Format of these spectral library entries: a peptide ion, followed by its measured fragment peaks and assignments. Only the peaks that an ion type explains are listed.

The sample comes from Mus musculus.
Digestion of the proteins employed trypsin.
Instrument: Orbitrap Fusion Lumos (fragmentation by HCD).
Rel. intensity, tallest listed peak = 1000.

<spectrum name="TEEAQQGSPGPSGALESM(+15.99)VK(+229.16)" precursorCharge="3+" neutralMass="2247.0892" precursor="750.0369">
<Mz>200.103 203.103 224.103 230.170 231.097 235.075 242.113 313.151 339.167 360.140 376.276 396.188 431.178 467.225 475.345 558.382 559.237 622.380 645.414 709.412 774.456 820.444 838.454 887.540 951.538 958.578 1015.599 1079.597 1102.632</Mz>
<intensity>92 188 95 211 329 82 112 88 83 220 1000 106 144 214 671 270 77 146 751 414 561 91 345 249 137 77 118 78 98</intensity>
<ion>"int AQ" "a2" "int GSP-H2O" "whole tag" "b2" "int SM(+15.99)" "int GSP" "int PSGA" "int SPGP" "b3" "y1" "int PGPSG" "b4" "int PGPSGA" "y2" "y3-CH4SO" "b5" "y3" "y4-CH4SO" "y4" "y5-CH4SO" "y5-H2O" "y5" "y6-CH4SO" "y6" "y7-CH4SO" "y8-CH4SO" "y8" "y9-CH4SO"</ion>
</spectrum>
Confidence: 99%

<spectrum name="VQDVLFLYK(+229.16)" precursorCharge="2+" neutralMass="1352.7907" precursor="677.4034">
<Mz>120.081 136.076 185.165 187.108 211.108 213.160 215.103 228.134 230.170 233.165 244.093 261.160 325.151 326.135 328.187 343.161 376.276 414.235 442.230 456.246 475.255 539.339 652.423 799.492 912.575 1011.644 1126.671</Mz>
<intensity>96 47 51 63 116 60 116 348 464 101 370 126 58 130 156 944 711 91 64 87 50 1000 675 921 536 89 180</intensity>
<ion>"immonium F" "immonium Y" "int VL-CO" "int DV-CO" "b2-NH3" "int VL" "int DV" "b2" "whole tag" "int LF-CO" "int QD" "int LF" "b3-H2O" "b3-NH3" "int DVL" "b3" "y1" "a4" "b4" "int QDVL" "int DVLF" "y2" "y3" "y4" "y5" "y6" "y7"</ion>
</spectrum>
Confidence: 99%

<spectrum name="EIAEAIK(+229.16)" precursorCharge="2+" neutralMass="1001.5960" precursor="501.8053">
<Mz>157.134 173.092 183.076 185.128 201.087 215.139 225.123 230.170 243.134 272.124 296.161 314.171 359.250 376.276 425.203 443.214 489.360 560.397 671.429 689.439 760.476</Mz>
<intensity>48 138 18 30 334 876 68 224 159 120 128 54 19 1000 32 18 633 770 98 308 512</intensity>
<ion>"int IA-CO" "int AE-CO" "int AE-H2O" "int IA" "int AE" "a2" "b2-H2O" "whole tag" "b2" "int AEA" "b3-H2O" "b3" "y1-NH3" "y1" "b4-H2O" "b4" "y2" "y3" "y4-H2O" "y4" "y5"</ion>
</spectrum>
Confidence: 99%